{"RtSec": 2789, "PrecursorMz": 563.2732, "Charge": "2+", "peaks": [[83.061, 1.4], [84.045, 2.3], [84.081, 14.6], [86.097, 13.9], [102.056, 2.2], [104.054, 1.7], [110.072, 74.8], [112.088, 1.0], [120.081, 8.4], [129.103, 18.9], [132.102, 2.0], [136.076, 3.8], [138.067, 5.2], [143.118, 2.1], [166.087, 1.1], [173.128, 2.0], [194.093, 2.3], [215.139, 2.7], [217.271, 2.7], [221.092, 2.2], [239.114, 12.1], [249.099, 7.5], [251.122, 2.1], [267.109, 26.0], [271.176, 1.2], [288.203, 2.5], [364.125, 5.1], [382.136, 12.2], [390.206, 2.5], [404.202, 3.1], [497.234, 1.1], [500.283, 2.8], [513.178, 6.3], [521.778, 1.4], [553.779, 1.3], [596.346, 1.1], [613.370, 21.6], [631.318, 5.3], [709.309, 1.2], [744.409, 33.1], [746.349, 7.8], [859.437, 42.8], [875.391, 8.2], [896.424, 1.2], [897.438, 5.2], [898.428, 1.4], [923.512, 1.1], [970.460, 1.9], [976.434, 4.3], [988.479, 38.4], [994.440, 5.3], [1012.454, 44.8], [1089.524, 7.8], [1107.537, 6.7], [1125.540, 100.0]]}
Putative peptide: HEDMPVERI - 0.99
Mods: none; Formula: C47H76N14O16S; Monoisotopic mass: 1124.5284 Da; Cleavages seen: 6 of 8; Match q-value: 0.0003; Precursor neutral mass: 1124.532 Da; Order not shown by the fragments: P5-E7
Ions assigned: prec 1125.540, H immonium 110.072, y7 859.437, y8 988.479, y6 744.409, b2 267.109, y5 613.370, L/I immonium 86.097, b3 382.136, a2 239.114, b2-H2O 249.099, b4 513.178, b8 994.440, b3-H2O 364.125, b8-H2O 976.434, y2 288.203, E-H2O immonium 84.045, E immonium 102.056, y1 132.102, y8-H2O 970.460, M immonium 104.054, y2-NH3 271.176, y5-NH3 596.346, R-NH3 immonium 112.088

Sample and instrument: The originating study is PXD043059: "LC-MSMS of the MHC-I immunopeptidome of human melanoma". Source organism: Homo sapiens. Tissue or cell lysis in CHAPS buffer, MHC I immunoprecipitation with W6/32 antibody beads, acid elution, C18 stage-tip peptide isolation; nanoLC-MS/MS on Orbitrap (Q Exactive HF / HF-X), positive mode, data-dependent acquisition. Conditions of this sample: extract: MHC class I immunoprecipitated peptides. Digestion protocol: none (no protease).